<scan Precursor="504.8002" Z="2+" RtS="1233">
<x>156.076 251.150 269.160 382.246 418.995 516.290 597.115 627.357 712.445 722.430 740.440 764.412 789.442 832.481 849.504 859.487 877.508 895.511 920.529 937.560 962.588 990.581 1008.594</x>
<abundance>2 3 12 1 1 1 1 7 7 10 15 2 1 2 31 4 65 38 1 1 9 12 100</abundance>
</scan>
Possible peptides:
1. APRSSKLHL (confidence 99%)
Precursor mass error: -1.7 ppm
Matched intensity: 79%
Protein match: LETM1 domain-containing protein 1 (LETMD1, Q6P1Q0)
Taxon: Homo sapiens
Order not fixed by the main ion series: P2-K6
Assigned peaks: 251.150 [y2-H2O], 269.160 [y2], 382.246 [y3], 627.357 [b6], 712.445 [a7], 722.430 [b7-H2O], 740.440 [b7], 849.504 [a8], 859.487 [b8-H2O], 877.508 [b8], 920.529 [y8-NH3], 937.560 [y8], 1008.594 [p]

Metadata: The sample is from Homo sapiens. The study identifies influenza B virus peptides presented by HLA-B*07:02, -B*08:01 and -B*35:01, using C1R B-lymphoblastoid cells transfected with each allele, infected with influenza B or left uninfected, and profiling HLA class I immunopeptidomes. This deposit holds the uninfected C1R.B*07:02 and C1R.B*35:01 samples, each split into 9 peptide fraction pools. Sample details: strain: C1R.B*07:02; material: B-lymphoblastoid cells; genotype: transfected with HLA-B*07:02; treatment: uninfected; extract: HLA class I peptides immunopurified with W6/32 antibody; fraction: pool 3. Peptides analyzed as is, no protease digest. The experiment used Q Exactive as its mass spectrometer.